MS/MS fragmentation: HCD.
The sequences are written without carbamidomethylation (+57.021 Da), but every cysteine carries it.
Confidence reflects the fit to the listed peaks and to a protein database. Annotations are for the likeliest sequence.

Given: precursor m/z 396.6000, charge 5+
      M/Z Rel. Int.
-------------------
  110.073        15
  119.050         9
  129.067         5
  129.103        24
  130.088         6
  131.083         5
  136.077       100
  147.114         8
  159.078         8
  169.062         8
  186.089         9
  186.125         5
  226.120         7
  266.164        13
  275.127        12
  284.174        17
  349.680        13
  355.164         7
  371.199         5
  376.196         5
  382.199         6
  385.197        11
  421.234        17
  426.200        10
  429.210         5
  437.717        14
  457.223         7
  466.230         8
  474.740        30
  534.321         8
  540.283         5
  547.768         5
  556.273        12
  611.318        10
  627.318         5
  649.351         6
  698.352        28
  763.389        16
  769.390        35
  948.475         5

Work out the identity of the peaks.
147.11 [y1], 284.17 [y2], 421.23 [y3], 534.32 [y4], 649.35 [y5], 763.39 [y6], 382.20 [y6²⁺], 948.48 [y8], 474.74 [y8²⁺], 556.27 [y9²⁺], 159.08 [b2], 698.35 [b7], 349.68 [b7²⁺], 769.39 [b8], 385.20 [b8²⁺], 129.10 [y1-H2O], 130.09 [y1-NH3], 266.16 [y2-H2O], 437.72 [y7-NH3²⁺], 466.23 [y8-NH3²⁺], 376.20 [b8-H2O²⁺], 131.08 [a2], 186.09 [GQ internal], 186.13 [GK internal], 226.12 [PQ internal], 275.13 [HH internal], 355.16 [PQE internal], 426.20 [PQEA internal], 110.07 [imm H], 136.08 [imm Y]

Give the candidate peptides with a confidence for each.
1. ASGKPQEAVYGQNDIHHK - 0.90